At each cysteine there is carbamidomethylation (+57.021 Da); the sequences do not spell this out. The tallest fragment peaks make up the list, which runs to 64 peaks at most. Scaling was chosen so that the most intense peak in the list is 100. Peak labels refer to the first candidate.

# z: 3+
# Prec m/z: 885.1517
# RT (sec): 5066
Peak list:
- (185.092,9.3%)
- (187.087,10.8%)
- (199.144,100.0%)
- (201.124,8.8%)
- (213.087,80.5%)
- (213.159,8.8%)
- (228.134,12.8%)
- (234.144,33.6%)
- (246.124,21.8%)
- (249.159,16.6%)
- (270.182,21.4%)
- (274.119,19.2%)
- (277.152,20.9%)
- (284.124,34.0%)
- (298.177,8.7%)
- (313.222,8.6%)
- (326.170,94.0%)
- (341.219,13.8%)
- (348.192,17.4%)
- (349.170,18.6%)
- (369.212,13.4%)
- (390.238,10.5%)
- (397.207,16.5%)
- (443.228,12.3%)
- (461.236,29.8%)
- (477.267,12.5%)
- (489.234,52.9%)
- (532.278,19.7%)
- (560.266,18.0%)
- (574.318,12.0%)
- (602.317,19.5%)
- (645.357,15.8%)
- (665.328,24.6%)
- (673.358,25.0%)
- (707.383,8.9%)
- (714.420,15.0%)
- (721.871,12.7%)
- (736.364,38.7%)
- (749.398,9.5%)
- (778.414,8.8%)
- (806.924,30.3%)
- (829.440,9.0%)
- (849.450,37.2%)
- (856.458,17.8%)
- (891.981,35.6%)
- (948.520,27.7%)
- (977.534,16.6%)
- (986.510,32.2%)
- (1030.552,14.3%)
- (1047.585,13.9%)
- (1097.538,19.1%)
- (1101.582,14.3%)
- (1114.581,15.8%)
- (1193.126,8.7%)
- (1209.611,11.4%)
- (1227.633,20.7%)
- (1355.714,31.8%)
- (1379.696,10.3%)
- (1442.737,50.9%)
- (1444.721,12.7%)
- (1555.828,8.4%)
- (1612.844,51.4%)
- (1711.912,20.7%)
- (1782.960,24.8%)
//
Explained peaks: y2 at 234.144, y3 at 349.170, y4 at 477.267, y6 at 665.328, y7 at 736.364, y8 at 849.450, y9 at 986.510, y13 at 1355.714, y14 at 1442.737, y14++ at 721.871, y15 at 1555.828, y15++ at 778.414, y16 at 1612.844, y16++ at 806.924, y17 at 1711.912, y17++ at 856.458, y18 at 1782.960, y18++ at 891.981, y19++ at 948.520, b2 at 199.144, b3 at 270.182, y10-NH3 at 1097.538, int PD-CO at 185.092, int IS at 201.124, int PD at 213.087, int AVG at 228.134, int LY-CO at 249.159, int LY at 277.152, int APD at 284.124, int PDL at 326.170, int IAVG at 341.219, int YIA at 348.192, int LYI at 390.238, int APDL at 397.207, int PDLY at 489.234, int PDLYI at 602.317, int PDLYIA at 673.358
First choice: VVAPDLYIAVGISGAIQHLAGMKDSK (prob. 99%)
Modified residues: none; Monoisotopic mass: 2652.4309 Da; Precursor error: +0.9 ppm

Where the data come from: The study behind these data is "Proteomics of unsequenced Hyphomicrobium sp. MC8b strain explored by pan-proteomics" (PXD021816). Sample source (organism): Hyphomicrobium sp. MC8b. Differential label-free shotgun proteomics of the unsequenced dichloromethane-degrading bacterium Hyphomicrobium sp. MC8b grown with dichloromethane or methanol as sole carbon source (five biological replicates each in the study), searched against a pan-proteome database of 13 Hyphomicrobium genomes. The aim was to identify proteins needed for dichloromethane degradation, notably the DcmA dehalogenase. Sample conditions: strain: MC8b; material: cells; medium: mineral minimal medium; time: exponential phase; genome: PRJEB40967. The peptides result from digestion with trypsin. MS/MS acquired on Q Exactive HF.